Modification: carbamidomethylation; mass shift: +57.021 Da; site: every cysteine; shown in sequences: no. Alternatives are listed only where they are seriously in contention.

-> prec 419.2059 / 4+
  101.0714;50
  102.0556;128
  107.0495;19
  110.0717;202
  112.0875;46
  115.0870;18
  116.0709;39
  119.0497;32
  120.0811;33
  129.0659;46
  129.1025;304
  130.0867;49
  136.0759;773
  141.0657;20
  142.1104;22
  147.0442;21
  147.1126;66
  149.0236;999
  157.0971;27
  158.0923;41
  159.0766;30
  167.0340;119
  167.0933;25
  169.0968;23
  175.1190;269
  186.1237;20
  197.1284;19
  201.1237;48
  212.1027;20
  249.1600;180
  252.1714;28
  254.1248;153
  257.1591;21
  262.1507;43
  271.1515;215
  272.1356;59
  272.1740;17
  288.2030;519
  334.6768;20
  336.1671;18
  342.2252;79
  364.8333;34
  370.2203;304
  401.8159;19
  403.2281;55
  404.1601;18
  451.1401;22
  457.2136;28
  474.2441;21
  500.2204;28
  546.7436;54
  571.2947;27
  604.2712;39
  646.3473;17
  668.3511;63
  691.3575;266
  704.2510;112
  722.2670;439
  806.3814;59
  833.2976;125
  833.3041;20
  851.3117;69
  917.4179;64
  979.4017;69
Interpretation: NRVPSGEQDCKDIR (almost certain, 99%)
Modifications: only the fixed ones; Chemical formula: C66H112N24O25S; Precursor error: -0.4 ppm; Intensity explained: 34%; Backbone bonds with an ion: 8 of 13; Precursor neutral mass: 1672.794 Da
Peak annotations: Imm-Q (101.0714) | Imm-E (102.0556) | Imm-R-NH3 (112.0875) | y1-NH3 (158.0923) | y1 (175.1190) | b2-NH3 (254.1248) | y4-H2O++ (257.1591) | b2 (271.1515) | y2 (288.2030) | a3 (342.2252) | b3 (370.2203) | y3 (403.2281) | internal DCK (404.1601) | y10++ (604.2712) | y5 (691.3575) | y6 (806.3814) | y7-NH3 (917.4179)

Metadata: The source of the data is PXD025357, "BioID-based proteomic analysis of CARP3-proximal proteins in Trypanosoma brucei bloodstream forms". Species of origin: Trypanosoma brucei. The protease here was trypsin. The mass spectrometer was Q Exactive. Fragment m/z values are singly charged equivalents where a charge could be assigned, and as recorded otherwise.